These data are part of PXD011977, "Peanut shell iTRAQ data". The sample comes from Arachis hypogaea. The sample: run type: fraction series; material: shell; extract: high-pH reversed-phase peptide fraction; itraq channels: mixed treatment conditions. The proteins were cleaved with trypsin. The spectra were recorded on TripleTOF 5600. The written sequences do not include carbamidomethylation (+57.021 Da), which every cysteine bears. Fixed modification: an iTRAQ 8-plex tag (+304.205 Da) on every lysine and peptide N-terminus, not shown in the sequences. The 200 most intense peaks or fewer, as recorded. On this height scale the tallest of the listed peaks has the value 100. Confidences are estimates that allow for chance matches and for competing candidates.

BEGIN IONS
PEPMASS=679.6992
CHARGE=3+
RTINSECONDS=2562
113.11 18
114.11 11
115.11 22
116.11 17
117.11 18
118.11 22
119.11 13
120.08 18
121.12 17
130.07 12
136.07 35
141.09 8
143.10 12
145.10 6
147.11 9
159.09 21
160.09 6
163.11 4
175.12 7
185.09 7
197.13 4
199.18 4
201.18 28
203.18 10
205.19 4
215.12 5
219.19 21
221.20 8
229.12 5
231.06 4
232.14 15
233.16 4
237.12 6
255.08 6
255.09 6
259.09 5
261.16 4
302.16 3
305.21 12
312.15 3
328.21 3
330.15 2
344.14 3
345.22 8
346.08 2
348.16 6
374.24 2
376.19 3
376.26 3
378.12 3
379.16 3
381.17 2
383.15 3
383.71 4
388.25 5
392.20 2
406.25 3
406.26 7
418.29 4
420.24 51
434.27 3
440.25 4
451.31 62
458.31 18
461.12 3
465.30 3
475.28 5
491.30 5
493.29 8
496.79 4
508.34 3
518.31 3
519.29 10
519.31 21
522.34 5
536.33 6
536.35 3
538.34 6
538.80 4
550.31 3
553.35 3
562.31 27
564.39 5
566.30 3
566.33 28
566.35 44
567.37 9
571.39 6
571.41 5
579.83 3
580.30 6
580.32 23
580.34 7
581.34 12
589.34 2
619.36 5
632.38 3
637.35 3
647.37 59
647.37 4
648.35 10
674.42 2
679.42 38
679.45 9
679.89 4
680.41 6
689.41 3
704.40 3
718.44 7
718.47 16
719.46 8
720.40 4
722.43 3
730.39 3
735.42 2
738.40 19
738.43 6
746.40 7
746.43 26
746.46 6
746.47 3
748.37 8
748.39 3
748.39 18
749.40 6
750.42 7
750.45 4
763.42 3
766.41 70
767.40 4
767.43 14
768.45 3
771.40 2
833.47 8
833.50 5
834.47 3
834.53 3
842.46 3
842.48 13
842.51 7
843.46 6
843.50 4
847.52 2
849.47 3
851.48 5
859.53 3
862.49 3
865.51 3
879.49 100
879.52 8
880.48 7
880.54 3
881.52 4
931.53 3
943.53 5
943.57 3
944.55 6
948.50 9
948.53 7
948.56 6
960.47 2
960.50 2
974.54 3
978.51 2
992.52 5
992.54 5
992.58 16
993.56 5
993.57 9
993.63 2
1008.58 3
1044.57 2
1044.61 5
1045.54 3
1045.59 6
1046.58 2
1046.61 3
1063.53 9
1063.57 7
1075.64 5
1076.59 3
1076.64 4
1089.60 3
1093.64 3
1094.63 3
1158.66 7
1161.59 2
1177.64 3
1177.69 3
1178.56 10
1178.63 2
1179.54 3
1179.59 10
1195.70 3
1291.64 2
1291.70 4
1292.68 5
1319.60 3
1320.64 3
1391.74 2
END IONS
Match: DVQVLDDN(deam)DFILIGR
Match probability: 0.95
Not ruled out: n/a
Mods: deamidation on N8; Chemical formula: C83[13C]7H145N22[15N]O30; Error: +1.2 ppm; Cleavages seen: 14 of 14; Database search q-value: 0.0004; Protein's organism: Arachis hypogaea; Precursor neutral mass: 2036.076 Da; Order not shown by the fragments: none
Peak labels: y_1 175.12 | y_2 232.14 | y_3 345.22 | y_4 458.31 | y_5 571.39 | y_6 718.47 | y_7 833.50 | y_8 948.53 | y_9 1063.53 | y_10 1178.56 | y_11 1291.64 | b_1 420.24 | b_2 519.31 | b_3 647.37 | b_4 746.43 | b_5 859.53 | b_6 974.54 | b_9 1319.60 | y_2-NH3 215.12 | y_9-H2O 1045.54 | b_5-NH3 842.48 | a_3 619.36 | a_4 718.44 | internal LDD 344.14 | internal DDN(deam) 346.08 | internal DFI 376.19 | internal DDN(deam)D 461.12 | intact tag 305.21 | reporter 113.11 | reporter 114.11 | reporter 115.11 | reporter 116.11 | reporter 117.11 | reporter 118.11 | reporter 119.11 | reporter 121.12